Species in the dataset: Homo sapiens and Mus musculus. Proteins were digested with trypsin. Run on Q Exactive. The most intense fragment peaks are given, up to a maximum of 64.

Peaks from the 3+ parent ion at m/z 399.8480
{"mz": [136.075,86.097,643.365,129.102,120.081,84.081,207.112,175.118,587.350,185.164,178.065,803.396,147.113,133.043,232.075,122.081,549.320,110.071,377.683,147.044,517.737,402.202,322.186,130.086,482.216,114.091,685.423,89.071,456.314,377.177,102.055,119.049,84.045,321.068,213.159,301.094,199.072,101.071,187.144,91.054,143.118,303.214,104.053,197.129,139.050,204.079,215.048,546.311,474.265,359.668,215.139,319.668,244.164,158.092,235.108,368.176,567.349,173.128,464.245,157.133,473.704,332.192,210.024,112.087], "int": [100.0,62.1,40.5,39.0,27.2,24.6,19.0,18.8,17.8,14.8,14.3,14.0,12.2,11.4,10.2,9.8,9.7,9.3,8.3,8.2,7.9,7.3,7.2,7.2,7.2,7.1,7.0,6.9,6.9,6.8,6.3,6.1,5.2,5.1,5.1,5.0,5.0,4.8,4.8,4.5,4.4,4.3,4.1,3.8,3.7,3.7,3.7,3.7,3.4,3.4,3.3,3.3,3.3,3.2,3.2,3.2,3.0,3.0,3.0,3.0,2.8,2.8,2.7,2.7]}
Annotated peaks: 175.118 (y1), 303.214 (y2), 546.311 (y4), 643.365 (y5), 322.186 (y5^2), 803.396 (y6), 402.202 (y6^2), 482.216 (y7^2), 517.737 (y8^2), 235.108 (b2), 158.092 (y1-NH3), 473.704 (y7-NH3^2), 207.112 (a2), 84.081 (imm K-NH3), 112.087 (imm R-NH3), 133.043 (imm C(cam)), 136.075 (imm Y)
Assignment: YAC[Carbamidomethyl]C[Carbamidomethyl]PGWKR
Chance of being right: 99%
Formula: C52H76N16O13S2
Monoisotopic mass: 1196.5219 Da
Mass error: +0.2 ppm
Intensity explained: 41%
Cleavages seen: 7 of 8
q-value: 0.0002
Observed mass: 1196.522 Da
Residues whose order the peaks leave open: G6-W7